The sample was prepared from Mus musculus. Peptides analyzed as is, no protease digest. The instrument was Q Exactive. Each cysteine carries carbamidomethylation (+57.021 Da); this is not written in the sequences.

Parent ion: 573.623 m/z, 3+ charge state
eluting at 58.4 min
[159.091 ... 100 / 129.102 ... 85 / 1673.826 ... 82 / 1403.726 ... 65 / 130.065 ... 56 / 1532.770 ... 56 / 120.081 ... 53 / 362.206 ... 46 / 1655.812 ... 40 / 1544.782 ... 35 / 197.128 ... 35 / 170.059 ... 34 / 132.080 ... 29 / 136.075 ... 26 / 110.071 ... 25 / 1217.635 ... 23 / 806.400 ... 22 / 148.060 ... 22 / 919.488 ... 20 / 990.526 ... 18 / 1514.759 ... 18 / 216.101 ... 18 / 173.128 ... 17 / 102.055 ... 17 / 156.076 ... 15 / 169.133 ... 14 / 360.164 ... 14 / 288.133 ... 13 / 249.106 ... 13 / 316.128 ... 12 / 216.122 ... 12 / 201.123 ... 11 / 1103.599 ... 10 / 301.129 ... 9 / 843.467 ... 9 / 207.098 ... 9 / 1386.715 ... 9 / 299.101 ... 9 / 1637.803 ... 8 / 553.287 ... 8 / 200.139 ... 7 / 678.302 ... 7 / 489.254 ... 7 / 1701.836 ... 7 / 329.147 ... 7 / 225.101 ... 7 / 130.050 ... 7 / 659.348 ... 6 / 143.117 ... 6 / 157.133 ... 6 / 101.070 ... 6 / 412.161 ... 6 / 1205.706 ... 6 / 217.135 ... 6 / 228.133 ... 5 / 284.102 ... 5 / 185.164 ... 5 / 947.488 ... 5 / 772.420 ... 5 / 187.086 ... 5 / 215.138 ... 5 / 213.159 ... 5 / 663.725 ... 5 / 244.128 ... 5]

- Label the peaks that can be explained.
  y1 +E = 148.060, y2 +T = 249.106, y5 +KDW = 678.302, y6 +K = 806.400, y7 +I = 919.488, y8 +A = 990.526, y9 +L = 1103.599, y10 +N = 1217.635, y11 +W = 1403.726, y12 +E = 1532.770, b2 +WE = 316.128, y1-H2O = 130.050, y11-NH3 = 1386.715, y12-H2O = 1514.759, a2 = 288.133, immonium E = 102.055, immonium W = 159.091

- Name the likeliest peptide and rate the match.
  WEWNLAIKKDWTE (prob. 0.99)

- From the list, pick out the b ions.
  b2.

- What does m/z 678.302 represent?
  m/z 678.302 is y5: the last 5 residues (KDWTE), charge 1+.

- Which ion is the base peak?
  m/z 159.091 is identified as immonium W, representing the immonium ion of tryptophan.